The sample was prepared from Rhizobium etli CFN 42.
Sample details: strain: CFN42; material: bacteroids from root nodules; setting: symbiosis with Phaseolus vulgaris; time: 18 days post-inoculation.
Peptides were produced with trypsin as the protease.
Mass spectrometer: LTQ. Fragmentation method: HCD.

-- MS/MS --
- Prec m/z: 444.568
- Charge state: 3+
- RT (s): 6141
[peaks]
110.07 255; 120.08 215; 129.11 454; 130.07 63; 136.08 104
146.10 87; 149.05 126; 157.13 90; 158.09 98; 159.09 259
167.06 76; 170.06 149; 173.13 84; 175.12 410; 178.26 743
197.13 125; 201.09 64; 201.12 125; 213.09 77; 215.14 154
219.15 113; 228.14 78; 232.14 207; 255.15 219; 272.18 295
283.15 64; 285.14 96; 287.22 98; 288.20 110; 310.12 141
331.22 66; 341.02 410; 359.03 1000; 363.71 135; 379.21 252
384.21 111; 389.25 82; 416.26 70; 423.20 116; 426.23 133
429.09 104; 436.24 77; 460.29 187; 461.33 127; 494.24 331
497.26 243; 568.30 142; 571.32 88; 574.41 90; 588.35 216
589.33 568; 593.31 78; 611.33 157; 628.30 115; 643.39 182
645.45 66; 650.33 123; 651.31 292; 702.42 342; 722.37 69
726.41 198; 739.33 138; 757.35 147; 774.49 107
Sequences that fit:
1. HFVLNAGVDGFR | 0.99
Elemental formula: C61H90N18O16; Bond coverage: 8 of 11; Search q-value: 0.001; Source protein: Glycosyl hydrolase (Glycogen debranching) protein (glgXch, Q2K483); Position in protein: 312-323; Protein's organism: Rhizobium etli; Observed mass: 1330.682 Da
Peaks accounted for:
- y1, 175.12
- y4, 494.24
- imm(H), 110.07
- y3, 379.21
- imm(F), 120.08
- b5, 611.33
- y6, 650.33
- b3, 384.21
- y1-NH3, 158.09
- b2, 285.14
- y5, 593.31
- b7-NH3, 722.37